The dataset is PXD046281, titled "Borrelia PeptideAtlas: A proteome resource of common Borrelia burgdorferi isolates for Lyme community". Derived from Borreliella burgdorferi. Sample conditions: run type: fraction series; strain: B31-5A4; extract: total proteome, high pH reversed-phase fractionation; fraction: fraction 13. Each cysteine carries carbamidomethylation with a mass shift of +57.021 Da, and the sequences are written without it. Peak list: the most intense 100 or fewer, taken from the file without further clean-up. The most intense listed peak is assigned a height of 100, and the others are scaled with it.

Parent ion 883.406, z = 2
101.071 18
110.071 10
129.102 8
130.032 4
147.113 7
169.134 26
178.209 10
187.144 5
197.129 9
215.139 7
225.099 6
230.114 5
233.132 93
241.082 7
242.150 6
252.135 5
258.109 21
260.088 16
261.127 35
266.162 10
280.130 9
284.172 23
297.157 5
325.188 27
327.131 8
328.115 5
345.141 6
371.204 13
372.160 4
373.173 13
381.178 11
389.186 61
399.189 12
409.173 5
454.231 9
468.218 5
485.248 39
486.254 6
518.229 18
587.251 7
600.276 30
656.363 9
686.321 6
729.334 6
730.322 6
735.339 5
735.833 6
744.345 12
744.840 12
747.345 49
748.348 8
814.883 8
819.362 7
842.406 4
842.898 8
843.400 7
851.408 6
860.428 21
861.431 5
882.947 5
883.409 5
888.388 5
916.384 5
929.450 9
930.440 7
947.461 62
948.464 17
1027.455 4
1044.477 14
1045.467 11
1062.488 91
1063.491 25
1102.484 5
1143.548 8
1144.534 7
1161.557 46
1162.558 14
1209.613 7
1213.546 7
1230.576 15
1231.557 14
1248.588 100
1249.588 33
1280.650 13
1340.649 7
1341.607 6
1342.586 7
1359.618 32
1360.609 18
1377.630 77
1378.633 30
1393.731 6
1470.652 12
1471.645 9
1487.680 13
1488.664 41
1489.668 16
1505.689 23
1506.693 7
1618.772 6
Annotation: 147.113 = y1 | 284.172 = y2 | 371.204 = y3 | 485.248 = y4 | 600.276 = y5 | 747.345 = y6 | 860.428 = y7 | 947.461 = y8 | 1062.488 = y9 | 1161.557 = y10 | 1248.588 = y11 | 1377.630 = y12 | 1505.689 = y13 | 1618.772 = y14 | 261.127 = b2 | 389.186 = b3 | 518.229 = b4 | 819.362 = b7 | 129.102 = y1-H2O | 266.162 = y2-H2O | 468.218 = y4-NH3 | 729.334 = y6-H2O | 730.322 = y6-NH3 | 929.450 = y8-H2O | 930.440 = y8-NH3 | 1044.477 = y9-H2O | 1045.467 = y9-NH3 | 1143.548 = y10-H2O | 1144.534 = y10-NH3 | 1230.576 = y11-H2O | 1231.557 = y11-NH3 | 1359.618 = y12-H2O | 1487.680 = y13-H2O | 1488.664 = y13-NH3 | 744.345 = y13-H2O²⁺ | 744.840 = y13-NH3²⁺ | 197.129 = b2-CH4SO | 325.188 = b3-CH4SO | 372.160 = b3-NH3 | 454.231 = b4-CH4SO | 587.251 = b5-H2O | 686.321 = b6-H2O | 888.388 = b8-H2O | 233.132 = a2 | 851.408 = parent-CH4SO²⁺ | 883.409 = parent²⁺ | 225.099 = internal SH | 230.114 = internal QE-CO | 242.150 = internal LQ | 258.109 = internal QE | 327.131 = internal QES-H2O | 345.141 = internal QES | 101.071 = imm Q | 110.071 = imm H | 486.254 = y4 13C | 748.348 = y6 13C | 861.431 = y7 13C | 948.464 = y8 13C | 1063.491 = y9 13C | 1162.558 = y10 13C | 1249.588 = y11 13C | 1360.609 = y12-H2O 13C | 1378.633 = y12 13C | 1489.668 = y13-NH3 13C | 1506.693 = y13 13C
Likeliest peptide: M(ox)LQESVDSLFDNSHK
Probability correct: 0.99
Modifications: oxidation on M1
Formula: C74H116N20O28S
Calculated monoisotopic mass: 1764.7989 Da
Explained intensity: 83%
Observed mass: 1764.797 Da
Residues the ladder does not order: none